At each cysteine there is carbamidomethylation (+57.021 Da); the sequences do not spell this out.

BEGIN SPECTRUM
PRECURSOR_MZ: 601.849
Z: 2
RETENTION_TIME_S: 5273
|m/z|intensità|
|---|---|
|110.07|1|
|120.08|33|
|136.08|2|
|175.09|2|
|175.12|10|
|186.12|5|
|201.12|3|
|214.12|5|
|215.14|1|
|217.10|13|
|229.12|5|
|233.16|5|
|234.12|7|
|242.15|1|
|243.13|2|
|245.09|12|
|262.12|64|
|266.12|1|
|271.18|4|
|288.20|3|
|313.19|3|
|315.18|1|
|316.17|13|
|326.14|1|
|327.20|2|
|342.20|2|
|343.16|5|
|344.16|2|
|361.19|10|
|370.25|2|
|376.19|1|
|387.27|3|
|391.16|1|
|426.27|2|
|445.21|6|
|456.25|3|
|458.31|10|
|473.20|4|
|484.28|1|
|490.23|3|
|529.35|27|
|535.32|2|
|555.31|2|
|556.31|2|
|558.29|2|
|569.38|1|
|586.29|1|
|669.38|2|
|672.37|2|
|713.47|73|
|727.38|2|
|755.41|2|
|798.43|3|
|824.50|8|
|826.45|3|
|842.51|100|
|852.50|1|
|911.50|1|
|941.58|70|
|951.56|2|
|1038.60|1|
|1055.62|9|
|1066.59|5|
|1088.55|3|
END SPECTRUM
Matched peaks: [(842.51, "y8"), (713.47, "y7"), (941.58, "y9"), (262.12, "b2"), (120.08, "imm F"), (529.35, "y5"), (245.09, "b2-NH3"), (175.12, "y1"), (361.19, "b3"), (458.31, "y4"), (1055.62, "y10"), (824.50, "y8-H2O"), (234.12, "a2"), (186.12, "internal NV-CO"), (229.12, "internal VE"), (343.16, "internal NVE"), (214.12, "internal NV"), (473.20, "b4-NH3"), (271.18, "y2-NH3"), (201.12, "internal VE-CO"), (387.27, "y3"), (288.20, "y2"), (456.25, "internal NVEL"), (490.23, "b4"), (313.19, "internal AAAV"), (370.25, "y3-NH3"), (344.16, "b3-NH3"), (342.20, "internal VEL"), (727.38, "b7-H2O"), (327.20, "internal LAAA"), (243.13, "internal EL"), (1038.60, "y10-NH3"), (242.15, "internal AAV"), (215.14, "internal EL-CO"), (586.29, "b5-NH3")]
Putative IDs: {"FNVELAAAVIR": "99%"}
Modifications: none
Chemical formula: C55H91N15O15
Monoisotopic mass: 1201.6819 Da
Intensity explained: 85%
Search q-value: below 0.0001
Source protein: Uncharacterized protein (g.19950, A0A1B6F1Q0)
Residues: 61-71
Neutral mass: 1201.683 Da
Residues the ladder does not order: L5-A6
Probable second peptide in the scan: IFDAGYFQLK (2+), giving b3 376.19, y4 535.32, y6 755.41, y7 826.45

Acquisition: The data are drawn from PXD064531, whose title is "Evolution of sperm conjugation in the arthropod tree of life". The proteins had been digested by trypsin. Instrument for these spectra: Orbitrap Fusion Lumos.